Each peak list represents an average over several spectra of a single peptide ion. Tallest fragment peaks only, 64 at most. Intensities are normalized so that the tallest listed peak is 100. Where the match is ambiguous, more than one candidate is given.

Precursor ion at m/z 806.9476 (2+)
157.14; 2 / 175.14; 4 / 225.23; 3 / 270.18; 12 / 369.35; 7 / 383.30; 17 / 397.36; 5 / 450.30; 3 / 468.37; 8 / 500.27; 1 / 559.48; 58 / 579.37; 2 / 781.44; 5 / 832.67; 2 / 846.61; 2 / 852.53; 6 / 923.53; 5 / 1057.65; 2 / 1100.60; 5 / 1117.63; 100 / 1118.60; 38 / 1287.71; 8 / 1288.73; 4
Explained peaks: 157.14 -> y1-H2O; 175.14 -> y1; 383.30 -> b4; 450.30 -> y3; 468.37 -> a5; 559.48 -> y10++; 579.37 -> y4; 781.44 -> y6; 832.67 -> b9; 852.53 -> y7; 923.53 -> y8; 1100.60 -> y10-NH3; 1117.63 -> y10; 1118.60 -> y10 M+1; 1287.71 -> y12; 1288.73 -> y12 M+1
Putative peptide: VLLGLPPAAMAEFQR
Chance of being right: 99%
Modified residues: none | Formula: C74H121N19O19S | Theoretical neutral mass: 1611.8807 Da | Backbone bonds with an ion: 9 of 14 | Order not shown by the fragments: V1-L3, M10-A11, F13-Q14

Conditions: The material is from Zea mays. The experiment used HCD for fragmentation. Fragment masses are of low resolution, good to about 0.5 m/z.